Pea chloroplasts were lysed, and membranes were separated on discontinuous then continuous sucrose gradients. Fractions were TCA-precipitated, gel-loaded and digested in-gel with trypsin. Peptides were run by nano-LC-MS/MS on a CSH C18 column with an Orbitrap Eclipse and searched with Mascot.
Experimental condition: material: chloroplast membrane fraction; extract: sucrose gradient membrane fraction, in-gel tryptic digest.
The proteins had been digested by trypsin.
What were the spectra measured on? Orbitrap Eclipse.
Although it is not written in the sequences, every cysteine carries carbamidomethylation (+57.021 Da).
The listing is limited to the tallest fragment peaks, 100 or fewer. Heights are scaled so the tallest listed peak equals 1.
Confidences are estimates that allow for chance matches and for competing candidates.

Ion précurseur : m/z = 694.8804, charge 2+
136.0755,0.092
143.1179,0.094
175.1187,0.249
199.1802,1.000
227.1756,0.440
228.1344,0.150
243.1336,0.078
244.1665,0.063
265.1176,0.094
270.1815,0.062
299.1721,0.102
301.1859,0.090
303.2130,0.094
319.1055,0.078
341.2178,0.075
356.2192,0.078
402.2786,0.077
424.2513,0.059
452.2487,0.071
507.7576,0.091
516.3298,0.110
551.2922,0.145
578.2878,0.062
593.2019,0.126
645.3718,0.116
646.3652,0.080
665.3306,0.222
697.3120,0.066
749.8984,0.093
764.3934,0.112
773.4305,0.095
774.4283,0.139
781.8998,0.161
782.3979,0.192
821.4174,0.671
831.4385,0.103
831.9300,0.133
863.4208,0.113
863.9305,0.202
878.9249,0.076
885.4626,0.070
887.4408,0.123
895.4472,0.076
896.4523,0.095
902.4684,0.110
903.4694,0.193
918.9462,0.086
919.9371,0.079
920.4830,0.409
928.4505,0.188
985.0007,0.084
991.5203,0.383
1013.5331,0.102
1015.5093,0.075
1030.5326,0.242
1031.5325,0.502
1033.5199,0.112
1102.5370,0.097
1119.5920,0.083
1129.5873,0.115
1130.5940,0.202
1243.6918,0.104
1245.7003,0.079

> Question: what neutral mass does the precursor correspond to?
1387.746 Da. Working: subtract the proton mass 1.00728 from the m/z, then multiply by 2.

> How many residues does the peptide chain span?
It has 14 residues.

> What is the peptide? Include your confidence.
GLVQAVGVSNYGPK
How sure: 99%
Also possible: none close

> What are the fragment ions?
imm Y (136.0755) | a2 (143.1179) | AVG internal (228.1344) | y2 (244.1665) | b3 (270.1815) | VQA internal (299.1721) | y3 (301.1859) | LVQ internal (341.2178) | b5-NH3 (452.2487) | y11-H2O²⁺ (551.2922) | y5 (578.2878) | y6 (665.3306) | y7 (764.3934) | y8 (821.4174) | y9-H2O (902.4684) | y9-NH3 (903.4694) | y9 (920.4830) | y10 (991.5203) | y11-NH3 (1102.5370) | y11 (1119.5920)
Likely also present: LLEYGNM(ox)LVQEQENVKR (3+), giving y1 (175.1187) | b2 (227.1756) | y2 (303.2130) | b3 (356.2192) | y5 (645.3718) | y6 (773.4305) | y8 (1030.5326)